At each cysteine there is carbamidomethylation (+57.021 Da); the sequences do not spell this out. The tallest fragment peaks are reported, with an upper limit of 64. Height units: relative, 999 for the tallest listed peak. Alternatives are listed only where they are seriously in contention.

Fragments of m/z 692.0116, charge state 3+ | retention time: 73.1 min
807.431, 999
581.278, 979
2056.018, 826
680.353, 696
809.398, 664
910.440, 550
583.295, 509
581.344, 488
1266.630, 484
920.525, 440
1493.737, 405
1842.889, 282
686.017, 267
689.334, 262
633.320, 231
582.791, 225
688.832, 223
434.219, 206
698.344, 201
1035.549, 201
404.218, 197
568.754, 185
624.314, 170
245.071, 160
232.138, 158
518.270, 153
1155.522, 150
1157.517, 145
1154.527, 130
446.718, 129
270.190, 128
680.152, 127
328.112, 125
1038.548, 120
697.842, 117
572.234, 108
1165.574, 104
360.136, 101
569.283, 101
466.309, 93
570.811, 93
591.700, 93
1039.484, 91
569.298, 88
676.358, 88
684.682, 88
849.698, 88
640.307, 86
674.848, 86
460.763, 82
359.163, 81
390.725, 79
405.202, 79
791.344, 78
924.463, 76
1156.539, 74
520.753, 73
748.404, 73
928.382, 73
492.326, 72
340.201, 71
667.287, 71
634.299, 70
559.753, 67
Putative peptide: RLPVDPEIDETEVFW(ox)GR, high
PTMs: oxidation on W15; Chemical formula: C93H140N24O30; Calculated mass: 2073.0167 Da; Matched intensity: 66%; Measured neutral mass: 2073.013 Da; Residues whose order the peaks leave open: R1-L2, P3-V4, P6-E7, G16-R17
Peaks accounted for:
232.138	y2
270.190	b2
404.218	b7²⁺
405.202	y6²⁺
434.219	y3
446.718	y7-H2O²⁺
460.763	b8²⁺
466.309	b4
518.270	b9²⁺
568.754	y9-H2O²⁺
581.278	y4
581.344	b5
582.791	b10²⁺
624.314	b11-H2O²⁺
633.320	b11²⁺
634.299	y10²⁺
680.353	y5
686.017	precursor-H2O³⁺
688.832	b12-H2O²⁺
689.334	b12-NH3²⁺
697.842	b12²⁺
807.431	b7
809.398	y6
910.440	y7
920.525	b8
1035.549	b9
1039.484	y8
1154.527	y9
1155.522	y9 M+1
1493.737	b13
1842.889	b15

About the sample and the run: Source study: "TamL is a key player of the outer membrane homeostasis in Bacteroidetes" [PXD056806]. The biological source of the sample is Flavobacterium johnsoniae. Sample conditions: medium: CYE medium. Enzymatic digestion was performed using trypsin. Instrument used: timsTOF Pro.